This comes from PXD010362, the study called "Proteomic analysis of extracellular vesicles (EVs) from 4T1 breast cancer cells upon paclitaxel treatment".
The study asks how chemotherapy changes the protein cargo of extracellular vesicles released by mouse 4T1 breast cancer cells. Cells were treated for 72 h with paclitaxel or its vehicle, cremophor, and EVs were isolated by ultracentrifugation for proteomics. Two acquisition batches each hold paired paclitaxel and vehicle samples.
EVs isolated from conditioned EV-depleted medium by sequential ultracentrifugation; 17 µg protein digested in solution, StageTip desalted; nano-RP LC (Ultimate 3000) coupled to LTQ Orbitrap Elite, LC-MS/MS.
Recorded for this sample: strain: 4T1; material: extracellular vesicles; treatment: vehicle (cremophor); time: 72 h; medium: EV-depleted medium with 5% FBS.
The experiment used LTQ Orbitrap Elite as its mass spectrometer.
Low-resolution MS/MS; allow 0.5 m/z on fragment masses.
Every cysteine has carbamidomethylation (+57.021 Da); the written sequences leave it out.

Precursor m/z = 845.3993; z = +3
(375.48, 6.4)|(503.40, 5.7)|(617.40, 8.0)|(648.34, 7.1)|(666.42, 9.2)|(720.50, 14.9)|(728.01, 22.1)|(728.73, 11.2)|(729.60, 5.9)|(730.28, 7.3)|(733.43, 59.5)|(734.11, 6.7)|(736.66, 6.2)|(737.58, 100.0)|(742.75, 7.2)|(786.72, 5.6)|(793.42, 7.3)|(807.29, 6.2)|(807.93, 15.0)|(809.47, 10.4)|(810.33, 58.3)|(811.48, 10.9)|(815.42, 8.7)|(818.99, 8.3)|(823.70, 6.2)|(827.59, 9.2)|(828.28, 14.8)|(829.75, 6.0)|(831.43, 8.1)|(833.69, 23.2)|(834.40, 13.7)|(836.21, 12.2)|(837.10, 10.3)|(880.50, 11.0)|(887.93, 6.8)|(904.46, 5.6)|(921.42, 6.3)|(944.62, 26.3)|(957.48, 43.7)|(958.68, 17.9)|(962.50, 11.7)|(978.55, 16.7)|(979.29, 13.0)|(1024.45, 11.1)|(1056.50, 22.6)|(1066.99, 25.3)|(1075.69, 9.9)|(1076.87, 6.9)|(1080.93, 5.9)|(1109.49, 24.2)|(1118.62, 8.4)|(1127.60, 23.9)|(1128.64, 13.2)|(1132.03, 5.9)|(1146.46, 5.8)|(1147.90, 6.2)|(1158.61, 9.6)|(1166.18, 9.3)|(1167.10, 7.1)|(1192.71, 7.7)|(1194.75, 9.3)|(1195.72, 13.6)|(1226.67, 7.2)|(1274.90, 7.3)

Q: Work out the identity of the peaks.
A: y6 = 648.34, b5 = 733.43, b12(2+) = 742.75, b13(2+) = 807.29, y8-NH3 = 904.46, y8 = 921.42, b16(2+) = 1024.45, b18(2+) = 1109.49, b20(2+) = 1194.75

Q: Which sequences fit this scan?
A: WRRPHETGGYMLECLCLGNGK (99%)